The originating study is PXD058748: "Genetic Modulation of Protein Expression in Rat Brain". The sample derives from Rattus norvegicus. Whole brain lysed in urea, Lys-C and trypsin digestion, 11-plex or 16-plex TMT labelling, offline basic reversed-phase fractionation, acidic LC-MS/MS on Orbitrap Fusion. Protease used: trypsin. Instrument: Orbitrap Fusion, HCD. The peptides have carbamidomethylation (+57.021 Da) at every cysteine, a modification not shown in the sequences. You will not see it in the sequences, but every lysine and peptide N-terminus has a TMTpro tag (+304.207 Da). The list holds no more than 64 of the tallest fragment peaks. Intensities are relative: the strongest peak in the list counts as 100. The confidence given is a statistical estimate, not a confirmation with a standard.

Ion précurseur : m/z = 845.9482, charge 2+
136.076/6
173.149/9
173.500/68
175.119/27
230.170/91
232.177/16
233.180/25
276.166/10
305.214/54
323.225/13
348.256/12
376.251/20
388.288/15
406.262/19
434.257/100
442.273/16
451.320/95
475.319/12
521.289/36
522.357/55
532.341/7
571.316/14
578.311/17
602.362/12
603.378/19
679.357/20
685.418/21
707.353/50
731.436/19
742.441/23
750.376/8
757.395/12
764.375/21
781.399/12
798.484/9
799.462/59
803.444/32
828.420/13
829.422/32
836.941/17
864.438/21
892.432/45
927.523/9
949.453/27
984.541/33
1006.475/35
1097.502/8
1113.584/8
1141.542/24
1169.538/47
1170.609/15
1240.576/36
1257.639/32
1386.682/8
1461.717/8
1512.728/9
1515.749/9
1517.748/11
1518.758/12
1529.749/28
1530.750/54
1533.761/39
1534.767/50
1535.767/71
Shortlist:
1) ESGEGQGGYAK, very strong, 99%
Elemental formula: C60[13C]14H117N15[15N]4O25
Precursor error: -0.0 ppm
Explained intensity: 53%
Backbone bonds with an ion: 10 of 10
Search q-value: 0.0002
Taxon: Rattus norvegicus
Measured neutral mass: 1689.882 Da
Assigned peaks:
136.076/6 imm(Y)
173.149/9 n/a
173.500/68 n/a
175.119/27 n/a
230.170/91 n/a
232.177/16 n/a
233.180/25 n/a
276.166/10 n/a
305.214/54 whole tag
323.225/13 n/a
348.256/12 n/a
376.251/20 n/a
388.288/15 n/a
406.262/19 a1
434.257/100 b1
442.273/16 n/a
451.320/95 y1
475.319/12 n/a
521.289/36 b2
522.357/55 y2
532.341/7 n/a
571.316/14 n/a
578.311/17 b3
602.362/12 n/a
603.378/19 n/a
679.357/20 a4
685.418/21 y3
707.353/50 b4
731.436/19 n/a
742.441/23 y4
750.376/8 n/a
757.395/12 n/a
764.375/21 b5
781.399/12 n/a
798.484/9 n/a
799.462/59 y5
803.444/32 n/a
828.420/13 n/a
829.422/32 n/a
836.941/17 precursor-H2O++
864.438/21 a6
892.432/45 b6
927.523/9 y6
949.453/27 b7
984.541/33 y7
1006.475/35 b8
1097.502/8 n/a
1113.584/8 y8
1141.542/24 a9
1169.538/47 b9
1170.609/15 y9
1240.576/36 b10
1257.639/32 y10
1386.682/8 n/a
1461.717/8 n/a
1512.728/9 n/a
1515.749/9 n/a
1517.748/11 n/a
1518.758/12 n/a
1529.749/28 n/a
1530.750/54 n/a
1533.761/39 n/a
1534.767/50 n/a
1535.767/71 n/a